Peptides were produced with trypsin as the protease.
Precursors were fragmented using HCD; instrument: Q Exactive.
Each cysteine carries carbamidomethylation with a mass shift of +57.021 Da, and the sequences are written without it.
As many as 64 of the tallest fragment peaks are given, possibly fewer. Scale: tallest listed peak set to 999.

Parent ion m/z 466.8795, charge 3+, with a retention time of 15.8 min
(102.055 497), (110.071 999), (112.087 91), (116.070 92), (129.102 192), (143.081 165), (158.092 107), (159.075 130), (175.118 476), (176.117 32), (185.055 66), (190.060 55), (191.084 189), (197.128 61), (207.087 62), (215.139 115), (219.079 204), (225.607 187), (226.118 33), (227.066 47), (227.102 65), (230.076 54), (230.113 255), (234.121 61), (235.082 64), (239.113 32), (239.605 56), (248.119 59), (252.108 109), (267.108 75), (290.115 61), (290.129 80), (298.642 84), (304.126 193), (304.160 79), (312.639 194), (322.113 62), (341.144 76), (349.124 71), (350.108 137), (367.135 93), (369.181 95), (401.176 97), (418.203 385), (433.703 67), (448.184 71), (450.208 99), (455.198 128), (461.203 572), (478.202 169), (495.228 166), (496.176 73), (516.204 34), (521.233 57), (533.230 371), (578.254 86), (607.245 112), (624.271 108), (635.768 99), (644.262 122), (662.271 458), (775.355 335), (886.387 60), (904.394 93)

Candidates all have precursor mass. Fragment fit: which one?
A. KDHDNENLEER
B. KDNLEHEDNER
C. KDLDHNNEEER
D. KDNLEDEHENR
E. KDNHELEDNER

E, KDNHELEDNER. Match counts for b and y ions: 4 for A, 10 for B, 4 for C, 5 for D and 16 for E.

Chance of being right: 0.99
Annotated peaks: y1 at 175.118 | y2 at 304.160 | y3 at 418.203 | y4 at 533.230 | y5 at 662.271 | y6 at 775.355 | y7 at 904.394 | y8++ at 521.233 | y9++ at 578.254 | y10++ at 635.768 | b4 at 495.228 | b4++ at 248.119 | b5 at 624.271 | b5++ at 312.639 | b6++ at 369.181 | b7++ at 433.703 | y1-NH3 at 158.092 | y3-NH3 at 401.176 | y4-NH3 at 516.204 | y5-H2O at 644.262 | y7-H2O at 886.387 | b2-H2O at 226.118 | b2-NH3 at 227.102 | b3-NH3 at 341.144 | b4-NH3 at 478.202 | b4-H2O++ at 239.113 | b4-NH3++ at 239.605 | b5-NH3 at 607.245 | b5-NH3++ at 304.126 | prec-NH3+++ at 461.203 | internal DN at 230.076 | internal NH at 252.108 | internal HE at 267.108 | internal DNH at 367.135 | internal DNHE at 496.176 | immonium E at 102.055 | immonium H at 110.071 | immonium R-NH3 at 112.087